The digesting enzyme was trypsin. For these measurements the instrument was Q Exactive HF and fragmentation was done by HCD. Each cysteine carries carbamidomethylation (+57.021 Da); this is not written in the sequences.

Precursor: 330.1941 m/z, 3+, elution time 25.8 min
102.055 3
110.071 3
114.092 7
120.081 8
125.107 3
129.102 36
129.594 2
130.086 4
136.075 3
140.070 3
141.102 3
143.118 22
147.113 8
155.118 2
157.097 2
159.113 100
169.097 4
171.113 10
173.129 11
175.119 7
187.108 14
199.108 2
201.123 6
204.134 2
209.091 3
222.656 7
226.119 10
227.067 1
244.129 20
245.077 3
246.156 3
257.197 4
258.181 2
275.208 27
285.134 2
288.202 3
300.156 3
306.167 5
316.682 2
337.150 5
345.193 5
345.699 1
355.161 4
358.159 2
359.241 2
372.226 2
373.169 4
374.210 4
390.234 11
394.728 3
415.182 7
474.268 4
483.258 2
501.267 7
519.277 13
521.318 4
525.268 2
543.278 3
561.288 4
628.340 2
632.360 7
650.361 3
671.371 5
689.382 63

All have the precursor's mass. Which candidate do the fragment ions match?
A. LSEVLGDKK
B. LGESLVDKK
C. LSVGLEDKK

LSVGLEDKK, candidate C. b and y ions that find a matching peak: 5 for A, 5 for B and 10 for C.

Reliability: near certain
What each peak is:
102.055: Imm-E
129.102: y1-H2O
129.594: y2-NH3++
130.086: y1-NH3
147.113: y1
173.129: a2
187.108: y3-NH3++
201.123: b2
226.119: int(SVG-H2O)
244.129: int(SVG)
257.197: y2-H2O
258.181: y2-NH3
275.208: y2
300.156: int(GLE)
316.682: y5++
345.193: y6++
355.161: int(EDK-H2O)
358.159: int(LED)
372.226: y3-H2O
373.169: int(EDK)
390.234: y3
394.728: y7++
415.182: int(GLED)
501.267: y4-H2O
519.277: y4
632.360: y5
671.371: y6-H2O
689.382: y6